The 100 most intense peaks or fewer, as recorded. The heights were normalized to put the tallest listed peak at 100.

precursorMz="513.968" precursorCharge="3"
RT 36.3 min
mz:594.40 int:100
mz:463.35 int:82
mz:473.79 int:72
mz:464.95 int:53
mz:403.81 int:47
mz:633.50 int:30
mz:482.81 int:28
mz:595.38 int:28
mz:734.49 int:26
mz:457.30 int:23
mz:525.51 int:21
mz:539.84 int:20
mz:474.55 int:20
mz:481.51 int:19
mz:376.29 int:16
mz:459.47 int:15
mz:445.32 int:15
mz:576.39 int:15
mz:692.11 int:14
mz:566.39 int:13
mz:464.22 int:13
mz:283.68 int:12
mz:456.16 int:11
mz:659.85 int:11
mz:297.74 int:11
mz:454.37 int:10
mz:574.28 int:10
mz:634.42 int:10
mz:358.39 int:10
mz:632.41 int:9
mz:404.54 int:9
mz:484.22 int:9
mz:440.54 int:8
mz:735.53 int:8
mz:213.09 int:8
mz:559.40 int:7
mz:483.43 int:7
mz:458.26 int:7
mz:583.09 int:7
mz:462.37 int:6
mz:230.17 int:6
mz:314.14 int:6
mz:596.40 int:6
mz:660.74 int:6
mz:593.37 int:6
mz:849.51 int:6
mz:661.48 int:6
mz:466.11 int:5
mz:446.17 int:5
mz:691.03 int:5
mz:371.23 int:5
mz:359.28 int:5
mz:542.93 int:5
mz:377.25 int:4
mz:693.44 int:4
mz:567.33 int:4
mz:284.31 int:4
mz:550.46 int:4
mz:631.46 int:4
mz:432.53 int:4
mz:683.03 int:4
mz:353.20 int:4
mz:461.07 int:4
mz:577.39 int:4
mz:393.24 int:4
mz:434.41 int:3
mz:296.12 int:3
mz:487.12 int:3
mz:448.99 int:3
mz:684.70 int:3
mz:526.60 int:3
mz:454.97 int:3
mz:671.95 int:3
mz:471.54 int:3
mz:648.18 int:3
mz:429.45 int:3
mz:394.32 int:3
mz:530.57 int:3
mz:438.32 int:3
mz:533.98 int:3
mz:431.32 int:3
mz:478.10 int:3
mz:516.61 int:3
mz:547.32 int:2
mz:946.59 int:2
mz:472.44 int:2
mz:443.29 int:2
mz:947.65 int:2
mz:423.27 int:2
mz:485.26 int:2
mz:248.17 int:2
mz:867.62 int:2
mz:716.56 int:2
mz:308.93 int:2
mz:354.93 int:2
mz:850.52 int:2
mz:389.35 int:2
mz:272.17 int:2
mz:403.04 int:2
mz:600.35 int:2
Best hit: (+229.16)-QVHPDTGISK(+229.16) (99%)
Calculated mass: 1538.8822 Da
Intensity explained: 60%
Cleavages seen: 8 of 9
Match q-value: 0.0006
Explained peaks: [(297.74, "b3++"), (376.29, "y1"), (377.25, "y1 isotope"), (403.81, "b5++"), (445.32, "y2-H2O or b6-H2O++"), (454.37, "b6++"), (457.30, "b2"), (458.26, "b2 isotope"), (463.35, "y2"), (464.22, "y2 isotope"), (464.95, "y7-H2O++"), (473.79, "y7++"), (482.81, "b7++"), (566.39, "a3"), (574.28, "b9-NH3++ or b9-H2O++"), (576.39, "y3"), (594.40, "b3"), (595.38, "b3 isotope"), (633.50, "y4"), (634.42, "y4 isotope"), (734.49, "y5"), (735.53, "y5 isotope"), (849.51, "y6"), (850.52, "y6 isotope"), (946.59, "y7")]

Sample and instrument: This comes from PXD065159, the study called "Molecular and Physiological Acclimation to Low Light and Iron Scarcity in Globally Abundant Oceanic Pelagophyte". Sampled organism(s): Pelagomonas calceolata. Conditions of this sample: strain: CCMP1756; material: cells; medium: Aquil synthetic seawater; mixed conditions: iron replete, deplete and resupply at high and low light, day and night, plus pooled reference; fraction: 4. Protease used: trypsin. How were the spectra acquired? On LTQ Orbitrap Velos, using CID. Fragment m/z values are accurate only to about 0.5.